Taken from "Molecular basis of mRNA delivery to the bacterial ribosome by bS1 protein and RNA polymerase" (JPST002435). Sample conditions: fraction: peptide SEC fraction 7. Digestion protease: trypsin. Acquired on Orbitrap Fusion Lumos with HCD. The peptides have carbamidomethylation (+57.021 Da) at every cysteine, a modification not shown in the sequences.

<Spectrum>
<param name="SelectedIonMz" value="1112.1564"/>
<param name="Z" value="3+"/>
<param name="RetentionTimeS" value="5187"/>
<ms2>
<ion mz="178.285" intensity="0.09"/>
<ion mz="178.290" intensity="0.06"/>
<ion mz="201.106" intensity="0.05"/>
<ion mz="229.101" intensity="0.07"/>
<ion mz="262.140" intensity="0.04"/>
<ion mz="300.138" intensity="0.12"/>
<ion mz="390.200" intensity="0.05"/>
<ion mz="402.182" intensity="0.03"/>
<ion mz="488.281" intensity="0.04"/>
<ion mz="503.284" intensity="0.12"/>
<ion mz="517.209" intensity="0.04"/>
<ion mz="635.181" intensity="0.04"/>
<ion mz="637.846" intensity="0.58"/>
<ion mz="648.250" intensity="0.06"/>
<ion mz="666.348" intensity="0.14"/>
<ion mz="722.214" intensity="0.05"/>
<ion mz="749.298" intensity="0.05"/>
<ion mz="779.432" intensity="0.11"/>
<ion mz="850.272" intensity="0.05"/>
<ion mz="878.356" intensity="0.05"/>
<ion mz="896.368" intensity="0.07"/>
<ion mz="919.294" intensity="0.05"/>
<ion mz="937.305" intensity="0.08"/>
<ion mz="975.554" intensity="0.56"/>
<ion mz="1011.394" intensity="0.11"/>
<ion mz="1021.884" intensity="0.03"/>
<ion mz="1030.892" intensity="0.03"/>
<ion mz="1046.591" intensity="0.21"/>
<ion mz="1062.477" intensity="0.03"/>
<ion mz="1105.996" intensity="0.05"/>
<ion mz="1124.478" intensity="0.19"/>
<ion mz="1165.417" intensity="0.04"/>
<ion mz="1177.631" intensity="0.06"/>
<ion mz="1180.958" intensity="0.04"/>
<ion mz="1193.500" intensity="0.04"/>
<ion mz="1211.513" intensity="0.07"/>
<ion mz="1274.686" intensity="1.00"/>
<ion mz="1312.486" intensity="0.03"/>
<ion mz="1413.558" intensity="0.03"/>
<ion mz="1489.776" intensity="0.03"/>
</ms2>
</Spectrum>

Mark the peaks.
y2 +DK = 262.140, y3 +Q = 390.200, y4 +L = 503.284, y5 +Y = 666.348, y6 +L = 779.432, y8 +PV = 975.554, y8++ = 488.281, y9 +A = 1046.591, y10 +M = 1177.631, y11 +P = 1274.686, y11++ = 637.846, y13 +SQ = 1489.776, y19++ = 1062.477, y20++ +S = 1105.996, b4 = 402.182, b5 +D = 517.209, b6 +M = 648.250, b7 +T = 749.298, b8 +F = 896.368, b9 +D = 1011.394, b10 +L = 1124.478, b11 +S = 1211.513, b13 +SD = 1413.558, b8-H2O = 878.356, b11-H2O = 1193.500, internal PM-CO = 201.106, internal PM = 229.101, internal PMA = 300.138

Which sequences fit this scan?
MAAQDMTFDLSSDDDSDSQPMAPVLYLQDK
Confidence: 99%

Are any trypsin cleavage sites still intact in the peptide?
None.

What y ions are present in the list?
y2, y3, y4, y5, y6, y8, y9, y10, y11, y13, y19 and y20.

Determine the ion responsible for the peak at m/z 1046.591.
m/z: 1046.591 | Ion: y9 | Description: the last 9 residues (APVLYLQDK), charge 1+

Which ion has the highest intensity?
m/z 1274.686: y11, the last 11 residues (PMAPVLYLQDK), charge 1+.